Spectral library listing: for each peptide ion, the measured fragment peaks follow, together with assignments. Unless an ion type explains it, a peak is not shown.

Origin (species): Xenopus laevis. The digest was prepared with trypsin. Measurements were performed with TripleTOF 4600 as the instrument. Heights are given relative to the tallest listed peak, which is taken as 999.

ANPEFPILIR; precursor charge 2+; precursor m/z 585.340
227.10 / 221 internal PE
266.12 / 18 b3-NH3
271.18 / 15 y2-NH3
288.21 / 17 y2
324.23 / 40 internal PIL
356.16 / 11 internal PEF-H2O
358.22 / 15 internal FPI
374.17 / 116 internal PEF
384.26 / 14 y3-NH3
395.16 / 57 b4-NH3
401.29 / 43 y3
412.18 / 18 b4
437.31 / 16 internal PILI
471.30 / 11 internal FPIL
514.37 / 44 y4
542.23 / 16 b5-NH3
559.26 / 12 b5
594.40 / 28 y5-NH3
611.42 / 31 y5
741.47 / 25 y6-NH3
758.50 / 614 y6
869.54 / 44 y7-H2O
887.54 / 211 y7
966.58 / 25 y8-H2O
984.59 / 999 y8
1098.63 / 11 y9
ID confidence: near certain, 99%

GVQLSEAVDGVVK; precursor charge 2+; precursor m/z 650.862
246.18 / 165 y2
285.15 / 406 b3
402.27 / 375 y4
415.18 / 134 internal EAVD
517.30 / 374 y5
616.37 / 273 y6
641.86 / 64 parent-H2O++
687.41 / 358 y7
903.48 / 999 y9
1016.57 / 497 y10
1126.62 / 379 y11-H2O
1127.59 / 59 y11-NH3
1144.62 / 86 y11
ID confidence: near certain, 99%

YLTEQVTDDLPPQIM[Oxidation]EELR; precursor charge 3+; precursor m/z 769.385
249.16 / 72 a2
258.11 / 32 internal EQ
277.15 / 36 b2
288.20 / 122 y2
359.16 / 120 internal TEQ
431.18 / 42 internal VTDD
489.24 / 50 b4-H2O
528.27 / 44 y4-H2O
546.29 / 75 y4
629.33 / 124 y5-CH4SO
635.31 / 63 b5
693.33 / 79 y5
716.36 / 79 b6-H2O
734.38 / 110 b6
742.42 / 142 y6-CH4SO
806.42 / 117 y6
817.40 / 53 b7-H2O
835.42 / 51 b7
870.47 / 63 y7-CH4SO
917.45 / 73 y7-NH3
934.48 / 85 y7
967.53 / 530 y8-CH4SO
1031.53 / 709 y8
1064.58 / 308 y9-CH4SO
1065.49 / 250 b9
1128.58 / 999 y9
1160.55 / 111 b10-H2O
1178.58 / 107 b10
ID confidence: near certain, 99%

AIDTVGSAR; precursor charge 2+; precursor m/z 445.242
229.12 / 78 internal ID
333.19 / 91 y3
390.21 / 457 y4
489.28 / 110 y5
590.33 / 341 y6
687.35 / 201 y7-H2O
705.36 / 999 y7
ID confidence: near certain, 99%